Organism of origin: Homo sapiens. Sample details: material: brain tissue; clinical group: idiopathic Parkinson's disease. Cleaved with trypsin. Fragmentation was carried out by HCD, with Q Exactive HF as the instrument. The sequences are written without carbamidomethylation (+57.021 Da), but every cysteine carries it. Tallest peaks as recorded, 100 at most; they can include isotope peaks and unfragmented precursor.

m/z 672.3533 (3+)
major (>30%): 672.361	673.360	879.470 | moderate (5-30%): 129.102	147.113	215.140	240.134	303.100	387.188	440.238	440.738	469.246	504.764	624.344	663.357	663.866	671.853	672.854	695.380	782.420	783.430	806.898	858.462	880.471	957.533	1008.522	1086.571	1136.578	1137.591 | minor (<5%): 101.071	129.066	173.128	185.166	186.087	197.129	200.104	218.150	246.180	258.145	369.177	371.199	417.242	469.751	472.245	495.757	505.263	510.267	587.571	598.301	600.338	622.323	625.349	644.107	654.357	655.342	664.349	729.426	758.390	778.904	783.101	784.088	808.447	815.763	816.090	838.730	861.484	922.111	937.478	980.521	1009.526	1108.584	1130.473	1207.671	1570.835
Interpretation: GQQQRPLEAQPSAPGHSVK [high]
Modifications: none
Calculated monoisotopic mass: 2014.0344 Da
Matched intensity: 35%
Cleavages seen: 11 of 18
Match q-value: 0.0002
Protein: Myocardin-related transcription factor B (MRTFB, Q9ULH7)
Protein's organism: Homo sapiens
Measured neutral mass: 2014.038 Da
Assignments:
147.113,y(1)
246.180,y(2)
624.344,y(6)
695.380,y(7)
782.420,y(8)
879.470,y(9)
440.238,y(9)²⁺
186.087,b(2)
598.301,b(5)
808.447,b(7)
937.478,b(8)
469.246,b(8)²⁺
1008.522,b(9)
504.764,b(9)²⁺
1136.578,b(10)
129.102,y(1)-H2O
510.267,y(5)-NH3
778.904,y(15)-NH3²⁺
495.757,b(9)-H2O²⁺
980.521,a(9)
1108.584,a(10)
101.071,Imm-Q
440.738,y(9)²⁺ isotope
469.751,b(8)²⁺ isotope
505.263,b(9)²⁺ isotope
625.349,y(6) isotope
880.471,y(9) isotope
1009.526,b(9) isotope
1137.591,b(10) isotope